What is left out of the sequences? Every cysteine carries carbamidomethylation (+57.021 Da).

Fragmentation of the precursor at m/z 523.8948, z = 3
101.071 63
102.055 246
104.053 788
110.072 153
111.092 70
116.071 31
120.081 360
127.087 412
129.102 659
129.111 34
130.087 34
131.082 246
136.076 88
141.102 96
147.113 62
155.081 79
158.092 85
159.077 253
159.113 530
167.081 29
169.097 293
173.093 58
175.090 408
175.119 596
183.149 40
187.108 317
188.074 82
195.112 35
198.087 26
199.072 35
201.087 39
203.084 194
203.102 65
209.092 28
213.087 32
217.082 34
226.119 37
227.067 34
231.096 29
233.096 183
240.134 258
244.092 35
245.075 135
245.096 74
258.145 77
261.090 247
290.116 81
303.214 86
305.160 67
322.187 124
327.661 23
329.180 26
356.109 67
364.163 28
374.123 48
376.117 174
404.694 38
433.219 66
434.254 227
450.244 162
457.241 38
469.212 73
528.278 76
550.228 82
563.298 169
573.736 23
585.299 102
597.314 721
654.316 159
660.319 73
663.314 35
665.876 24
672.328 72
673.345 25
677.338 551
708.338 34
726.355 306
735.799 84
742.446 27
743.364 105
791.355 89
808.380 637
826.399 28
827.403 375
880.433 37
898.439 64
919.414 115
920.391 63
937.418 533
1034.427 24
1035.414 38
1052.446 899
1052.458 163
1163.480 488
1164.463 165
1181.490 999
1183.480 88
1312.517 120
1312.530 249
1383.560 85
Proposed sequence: VSAMEDEMNEMKR
Conf.: 99%
Modified residues: none
Chemical formula: C61H104N18O24S3
Calculated monoisotopic mass: 1568.6633 Da
Precursor mass error: -0.5 ppm
Share of listed intensity explained: 64%
Bond coverage: 12 of 12
Protein: LINE-1 retrotransposable element ORF1 protein (L1RE1, Q9UN81)
Position in protein: 118-130
Taxon: Homo sapiens
Neutral mass: 1568.663 Da
Order not fixed by the main ion series: none
Annotation:
| m/z | ion |
|---|---|
| 175.119 | y1 |
| 303.214 | y2 |
| 434.254 | y3 |
| 563.298 | y4 |
| 677.338 | y5 |
| 808.380 | y6 |
| 404.694 | y6^2 |
| 937.418 | y7 |
| 469.212 | y7^2 |
| 1052.446 | y8 |
| 1181.490 | y9 |
| 1312.530 | y10 |
| 1383.560 | y11 |
| 735.799 | y12^2 |
| 187.108 | b2 |
| 258.145 | b3 |
| 158.092 | y1-17 |
| 660.319 | y5-17 |
| 791.355 | y6-17 |
| 919.414 | y7-18 |
| 920.391 | y7-17 |
| 1034.427 | y8-18 |
| 1035.414 | y8-17 |
| 1163.480 | y9-18 |
| 1164.463 | y9-17 |
| 169.097 | b2-18 |
| 240.134 | b3-18 |
| 159.113 | a2 |
| 131.082 | internal-SA-28 |
| 159.077 | internal-SA |
| 175.090 | internal-AM-28 |
| 203.084 | internal-AM |
| 217.082 | internal-ED-28 |
| 227.067 | internal-ED-18 |
| 233.096 | internal-ME-28 |
| 244.092 | internal-NE |
| 245.075 | internal-ED |
| 261.090 | internal-ME |
| 290.116 | internal-SAM |
| 376.117 | internal-MED |
| 102.055 | immonium E |
| 104.053 | immonium M |

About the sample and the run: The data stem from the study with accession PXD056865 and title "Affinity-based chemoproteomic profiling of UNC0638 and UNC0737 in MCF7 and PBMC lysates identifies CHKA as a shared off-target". The sample was prepared from Homo sapiens. Protease used: trypsin. Source instrument: Q Exactive. Fragments with a clear isotope pattern were recalculated as singly charged ions.